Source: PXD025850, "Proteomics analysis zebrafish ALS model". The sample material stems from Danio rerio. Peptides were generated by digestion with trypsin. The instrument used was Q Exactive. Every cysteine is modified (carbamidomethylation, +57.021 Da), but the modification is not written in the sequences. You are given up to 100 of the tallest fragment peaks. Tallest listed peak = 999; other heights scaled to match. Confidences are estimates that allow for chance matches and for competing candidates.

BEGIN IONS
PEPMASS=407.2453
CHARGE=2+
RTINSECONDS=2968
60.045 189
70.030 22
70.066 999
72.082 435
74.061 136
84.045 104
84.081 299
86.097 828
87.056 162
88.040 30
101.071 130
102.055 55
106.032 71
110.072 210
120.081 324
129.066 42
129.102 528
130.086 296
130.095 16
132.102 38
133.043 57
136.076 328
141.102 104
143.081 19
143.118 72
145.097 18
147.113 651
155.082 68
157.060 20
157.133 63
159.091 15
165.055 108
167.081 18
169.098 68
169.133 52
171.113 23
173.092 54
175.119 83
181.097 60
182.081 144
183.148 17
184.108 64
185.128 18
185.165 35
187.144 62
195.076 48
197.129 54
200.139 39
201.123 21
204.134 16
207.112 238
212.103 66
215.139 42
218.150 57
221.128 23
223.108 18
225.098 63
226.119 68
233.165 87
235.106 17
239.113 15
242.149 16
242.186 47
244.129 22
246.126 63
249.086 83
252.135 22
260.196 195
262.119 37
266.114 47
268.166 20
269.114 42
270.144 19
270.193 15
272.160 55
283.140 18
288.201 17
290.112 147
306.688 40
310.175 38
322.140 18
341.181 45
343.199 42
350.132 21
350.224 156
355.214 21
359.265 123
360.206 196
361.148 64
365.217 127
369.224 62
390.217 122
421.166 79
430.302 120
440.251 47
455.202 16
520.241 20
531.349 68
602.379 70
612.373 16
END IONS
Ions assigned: y1 +K = 147.113 | y2 +L = 260.196 | y3 +V = 359.265 | y4 +A = 430.302 | y5 +T = 531.349 | y7 2+ +PA = 350.224 | b2 +NP = 212.103 | b3 +A = 283.140 | y1-H2O = 129.102 | y1-NH3 = 130.086 | y2-H2O = 242.186 | b2-NH3 = 195.076 | b3-NH3 = 266.114 | a1 = 87.056 | a2 = 184.108 | int PA-CO = 141.102 | int AV-CO = 143.118 | int AT-CO = 145.097 | int AT-H2O = 155.082 | int PA = 169.098 | int AV = 171.113 | int AT = 173.092 | int ATA-H2O = 226.119 | int ATA = 244.129 | int PAT-H2O = 252.135 | int PAT = 270.144 | int TAV = 272.160 | int PATA = 341.181 | int ATAV = 343.199 | int PATAV = 440.251 | imm. P = 70.066 | imm. V = 72.082 | imm. T = 74.061 | imm. K-NH3 = 84.081 | imm. L/I = 86.097
Leading candidate: NPATAVLK - 0.99
Chemical formula: C36H64N10O11
Error: +0.5 ppm
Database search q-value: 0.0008
Protein match: Tetraspanin (cd81a, Q6PFU1)
Location: 145-152
Protein's organism: Danio rerio
Order taken from the database: none